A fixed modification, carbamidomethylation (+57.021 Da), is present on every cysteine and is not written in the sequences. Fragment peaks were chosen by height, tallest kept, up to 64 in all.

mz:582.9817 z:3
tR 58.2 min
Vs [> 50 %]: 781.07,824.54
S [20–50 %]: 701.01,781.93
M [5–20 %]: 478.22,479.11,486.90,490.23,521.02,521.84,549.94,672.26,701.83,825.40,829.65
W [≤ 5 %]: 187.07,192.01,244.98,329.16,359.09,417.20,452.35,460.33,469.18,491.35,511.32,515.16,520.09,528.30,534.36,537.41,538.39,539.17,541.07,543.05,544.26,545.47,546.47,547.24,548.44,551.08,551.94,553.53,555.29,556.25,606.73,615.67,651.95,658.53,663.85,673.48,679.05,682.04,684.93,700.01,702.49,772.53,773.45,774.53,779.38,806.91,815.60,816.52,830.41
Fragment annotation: 486.90: y9++ | 701.01: y13++ | 781.07: y14++ | 521.02: y14+++ | 824.54: y15++ | 187.07: b2 | 329.16: b3-H2O | 478.22: y9-H2O++ or y9-NH3++
ID: VSCGIEEAKDLITALK
Conf.: 99%
Modifications: only the fixed ones | Molecular formula: C75H131N19O26S | Precursor mass error: -0.0 ppm | Matched intensity: 53% | Backbone bonds with an ion: 4 of 15 | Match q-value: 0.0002 | Residues whose order the peaks leave open: G4-E7, A8-K16

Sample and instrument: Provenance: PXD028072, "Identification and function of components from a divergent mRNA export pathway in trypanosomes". The sample analysed here came from Trypanosoma cruzi Dm28c. Sample conditions: strain: Dm28c; genotype: wild type. Enzyme: trypsin. Instrument | LTQ Orbitrap XL ETD. Fragment m/z values are accurate only to about 0.5.